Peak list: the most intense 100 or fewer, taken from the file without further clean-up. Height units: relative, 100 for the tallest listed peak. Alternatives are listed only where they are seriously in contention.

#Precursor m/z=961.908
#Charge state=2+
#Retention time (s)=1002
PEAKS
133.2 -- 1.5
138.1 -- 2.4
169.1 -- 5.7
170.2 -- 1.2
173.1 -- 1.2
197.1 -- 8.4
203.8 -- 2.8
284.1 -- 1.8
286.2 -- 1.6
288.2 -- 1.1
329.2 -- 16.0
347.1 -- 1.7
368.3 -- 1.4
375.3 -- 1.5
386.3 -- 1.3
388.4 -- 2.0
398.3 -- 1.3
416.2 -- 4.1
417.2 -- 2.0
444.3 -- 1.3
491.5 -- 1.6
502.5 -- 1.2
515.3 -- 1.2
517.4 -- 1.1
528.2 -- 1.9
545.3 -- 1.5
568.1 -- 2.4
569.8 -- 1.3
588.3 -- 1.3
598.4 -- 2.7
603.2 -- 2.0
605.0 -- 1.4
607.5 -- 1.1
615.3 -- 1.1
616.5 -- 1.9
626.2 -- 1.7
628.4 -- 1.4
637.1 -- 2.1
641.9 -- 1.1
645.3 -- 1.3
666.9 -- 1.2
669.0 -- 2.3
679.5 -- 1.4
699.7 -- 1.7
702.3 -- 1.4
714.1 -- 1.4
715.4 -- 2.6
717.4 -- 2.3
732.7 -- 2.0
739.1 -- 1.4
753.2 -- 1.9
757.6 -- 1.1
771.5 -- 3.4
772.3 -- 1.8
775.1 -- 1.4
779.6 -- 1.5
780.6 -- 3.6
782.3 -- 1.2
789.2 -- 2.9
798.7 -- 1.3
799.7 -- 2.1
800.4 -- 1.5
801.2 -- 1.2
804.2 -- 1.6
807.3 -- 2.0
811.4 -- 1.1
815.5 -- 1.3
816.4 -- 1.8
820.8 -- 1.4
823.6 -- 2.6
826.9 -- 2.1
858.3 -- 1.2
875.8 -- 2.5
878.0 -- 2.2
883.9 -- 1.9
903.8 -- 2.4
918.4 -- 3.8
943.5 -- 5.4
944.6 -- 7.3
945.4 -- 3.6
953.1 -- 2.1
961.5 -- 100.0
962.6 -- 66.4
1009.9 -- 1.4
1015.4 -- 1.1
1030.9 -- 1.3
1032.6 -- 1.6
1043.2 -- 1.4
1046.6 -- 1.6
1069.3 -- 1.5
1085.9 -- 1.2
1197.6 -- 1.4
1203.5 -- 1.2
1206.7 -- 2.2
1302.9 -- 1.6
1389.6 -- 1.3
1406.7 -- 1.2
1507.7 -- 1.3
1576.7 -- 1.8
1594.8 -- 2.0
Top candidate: DKEETEGNESSEATSPVN, probability 99%
PTMs: none
Molecular formula: C75H119N21O38
Monoisotopic mass: 1921.8025 Da
Intensity explained: 15%
Protein match: Neurofascin (Nfasc, Q810U3)
Order not shown by the fragments: D1-E4, E6-G7, N8-E9, P16-V17
Fragment matches: 133.2 = y1 | 329.2 = y3 | 398.3 = y4-H2O | 416.2 = y4 | 502.5 = b4 | 517.4 = y5 | 588.3 = y6 | 603.2 = b5 | 715.4 = b6-NH3 | 717.4 = y7 | 771.5 = b7-H2O | 789.2 = b7 | 953.1 = precursor-H2O²⁺ | 1015.4 = b9-NH3 | 1032.6 = b9 | 1206.7 = b11 | 1389.6 = b13-NH3 | 1406.7 = b13 | 1507.7 = b14 | 1576.7 = b15-H2O | 1594.8 = b15

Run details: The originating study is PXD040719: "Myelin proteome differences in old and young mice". Sample: Mus musculus. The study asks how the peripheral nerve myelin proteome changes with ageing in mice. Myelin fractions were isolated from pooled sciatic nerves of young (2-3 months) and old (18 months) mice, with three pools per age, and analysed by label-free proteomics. The sample: strain: C57BL/6J; material: sciatic nerve myelin fraction (pooled nerves); extract: myelin isolated by sucrose gradient ultracentrifugation. Digest: trypsin. The fragmentation method was HCD, and the measurements were made on Orbitrap Fusion Lumos. Fragment m/z values are accurate only to about 0.5.